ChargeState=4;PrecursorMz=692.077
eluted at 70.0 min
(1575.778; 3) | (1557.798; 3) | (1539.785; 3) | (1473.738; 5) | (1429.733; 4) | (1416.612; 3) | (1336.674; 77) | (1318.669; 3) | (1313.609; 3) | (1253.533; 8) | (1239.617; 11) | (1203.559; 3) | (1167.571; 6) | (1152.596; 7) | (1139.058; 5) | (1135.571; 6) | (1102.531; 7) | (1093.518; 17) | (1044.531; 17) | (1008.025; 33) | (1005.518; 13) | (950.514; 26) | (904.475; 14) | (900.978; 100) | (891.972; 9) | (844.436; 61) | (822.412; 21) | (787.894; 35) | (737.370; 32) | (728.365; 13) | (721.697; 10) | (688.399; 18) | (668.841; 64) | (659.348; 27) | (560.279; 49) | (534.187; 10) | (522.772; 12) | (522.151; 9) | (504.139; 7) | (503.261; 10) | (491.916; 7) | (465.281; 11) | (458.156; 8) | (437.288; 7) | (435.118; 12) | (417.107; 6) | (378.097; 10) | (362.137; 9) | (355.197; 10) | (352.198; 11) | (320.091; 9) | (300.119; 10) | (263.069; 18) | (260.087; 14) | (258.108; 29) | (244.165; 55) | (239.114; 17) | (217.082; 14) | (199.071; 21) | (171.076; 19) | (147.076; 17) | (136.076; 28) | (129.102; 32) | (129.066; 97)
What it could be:
- GAESSGDM(ox)DVLLTHPSFTSESTKQPK, probability 0.99
Molecular formula: C116H185N31O45S | From protein: DNA polymerase beta (POLB, P06746) | Organism: Homo sapiens | Stretches of unproven order: G1-A2, D7-M8, S19-E20, S21-Q24, P25-K26
Peak annotations:
(1575.778; 3) ? | (1557.798; 3) ? | (1539.785; 3) ? | (1473.738; 5) y_13 | (1429.733; 4) ? | (1416.612; 3) ? | (1336.674; 77) y_12 | (1318.669; 3) y_12-H2O | (1313.609; 3) ? | (1253.533; 8) ? | (1239.617; 11) y_11 | (1203.559; 3) ? | (1167.571; 6) y_21++ | (1152.596; 7) y_10 | (1139.058; 5) y_20++ | (1135.571; 6) y_10-NH3 | (1102.531; 7) ? | (1093.518; 17) ? | (1044.531; 17) ? | (1008.025; 33) y_18++ | (1005.518; 13) y_9 | (950.514; 26) y_17++ | (904.475; 14) y_8 | (900.978; 100) y_16++ | (891.972; 9) y_16-H2O++ | (844.436; 61) y_15++ | (822.412; 21) ? | (787.894; 35) y_14++ | (737.370; 32) y_13++ | (728.365; 13) y_13-H2O++ | (721.697; 10) ? | (688.399; 18) y_6 | (668.841; 64) y_12++ | (659.348; 27) ? | (560.279; 49) ? | (534.187; 10) ? | (522.772; 12) ? | (522.151; 9) ? | (504.139; 7) ? | (503.261; 10) y_9++ | (491.916; 7) y_13+++ | (465.281; 11) internal LLTH | (458.156; 8) ? | (437.288; 7) ? | (435.118; 12) internal GDM(ox)D | (417.107; 6) ? | (378.097; 10) internal DM(ox)D | (362.137; 9) internal M(ox)DV | (355.197; 10) y_3-NH3 | (352.198; 11) internal LTH | (320.091; 9) internal GDM(ox) | (300.119; 10) ? | (263.069; 18) internal DM(ox) | (260.087; 14) internal SGD | (258.108; 29) b_3 | (244.165; 55) y_2 | (239.114; 17) internal TH | (217.082; 14) internal ES | (199.071; 21) internal ES-H2O | (171.076; 19) ? | (147.076; 17) ? | (136.076; 28) ? | (129.102; 32) y_1-H2O | (129.066; 97) b_2

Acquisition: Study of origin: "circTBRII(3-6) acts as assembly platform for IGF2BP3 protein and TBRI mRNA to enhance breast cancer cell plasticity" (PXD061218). The material is from Homo sapiens. Sample conditions: strain: MDA-MB-231; material: cell lysate; extract: RNA pull-down with biotinylated antisense probe, on-bead tryptic digest. Digestion was done with trypsin. These are HCD spectra acquired on Orbitrap Exploris 480.